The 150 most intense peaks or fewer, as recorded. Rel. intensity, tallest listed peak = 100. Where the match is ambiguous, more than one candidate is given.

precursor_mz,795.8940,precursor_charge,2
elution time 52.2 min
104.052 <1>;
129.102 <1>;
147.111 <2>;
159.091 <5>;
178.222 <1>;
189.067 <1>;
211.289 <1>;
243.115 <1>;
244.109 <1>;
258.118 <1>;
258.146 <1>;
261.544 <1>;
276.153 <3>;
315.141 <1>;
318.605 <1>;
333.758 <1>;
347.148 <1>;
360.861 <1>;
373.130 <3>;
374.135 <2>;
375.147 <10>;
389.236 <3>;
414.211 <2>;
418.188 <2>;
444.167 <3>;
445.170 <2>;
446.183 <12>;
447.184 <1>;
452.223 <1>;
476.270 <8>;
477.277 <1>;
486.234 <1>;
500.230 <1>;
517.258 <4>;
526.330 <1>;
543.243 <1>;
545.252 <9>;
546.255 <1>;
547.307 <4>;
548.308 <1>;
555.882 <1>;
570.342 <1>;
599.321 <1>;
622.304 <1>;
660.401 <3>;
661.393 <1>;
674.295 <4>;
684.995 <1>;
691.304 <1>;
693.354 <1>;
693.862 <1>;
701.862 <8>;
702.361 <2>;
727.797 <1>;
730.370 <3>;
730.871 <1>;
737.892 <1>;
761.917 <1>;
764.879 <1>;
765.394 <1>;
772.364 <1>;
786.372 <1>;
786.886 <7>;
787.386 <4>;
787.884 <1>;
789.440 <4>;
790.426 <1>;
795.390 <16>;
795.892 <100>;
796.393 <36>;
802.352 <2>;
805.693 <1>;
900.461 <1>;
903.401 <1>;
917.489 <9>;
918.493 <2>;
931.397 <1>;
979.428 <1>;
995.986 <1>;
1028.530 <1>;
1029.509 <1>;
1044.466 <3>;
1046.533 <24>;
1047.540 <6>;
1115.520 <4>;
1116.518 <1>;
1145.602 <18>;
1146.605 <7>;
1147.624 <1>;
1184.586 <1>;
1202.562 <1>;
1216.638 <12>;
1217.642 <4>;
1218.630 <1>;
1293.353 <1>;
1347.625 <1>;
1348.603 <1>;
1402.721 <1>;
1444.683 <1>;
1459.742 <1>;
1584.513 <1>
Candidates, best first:
#1 MGWAVEQELASLEK	high, 99%
Mods: none
Monoisotopic mass: 1589.7759 Da
Precursor mass error: -1.6 ppm
Neutral mass: 1589.773 Da
Stretches of unproven order: none
Marked peaks: immonium M = 104.052, y1-H2O = 129.102, y1 = 147.111, immonium W = 159.091, b2 = 189.067, internal-GW = 244.109, y2-H2O = 258.146, y2 = 276.153, internal-GWA = 315.141, a3 = 347.148, b3 = 375.147, y3 = 389.236, internal-GWAV = 414.211, a4 = 418.188, b4 = 446.183, b4 13C = 447.184, y4 = 476.270, y4 13C = 477.277, internal-WAVE = 486.234, internal-EQEL = 500.230, a5 = 517.258, b5 = 545.252, b5 13C = 546.255, y5 = 547.307, y5 13C = 548.308, y6 = 660.401, b6 = 674.295, y12-NH3++ = 693.354, y12++ = 701.862, y12++ 13C = 702.361, y13++ = 730.370, y13++ 13C = 730.871, precursor-H2O++ = 786.886, precursor-H2O++ 13C = 787.386, precursor-H2O++ 13C2 = 787.884, y7 = 789.440, precursor++ = 795.892, precursor++ 13C = 796.393, b7 = 802.352, y8-NH3 = 900.461, a8 = 903.401, y8 = 917.489, y8 13C = 918.493, b8 = 931.397, y9-H2O = 1028.530, y9-NH3 = 1029.509, b9 = 1044.466, y9 = 1046.533, y9 13C = 1047.540, b10 = 1115.520, b10 13C = 1116.518, y10 = 1145.602, y10 13C = 1146.605, b11 = 1202.562, y11 = 1216.638, y11 13C = 1217.642, y12 = 1402.721, b13 = 1444.683, y13 = 1459.742

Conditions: Frag. method: HCD. The peptides are synthetic standards.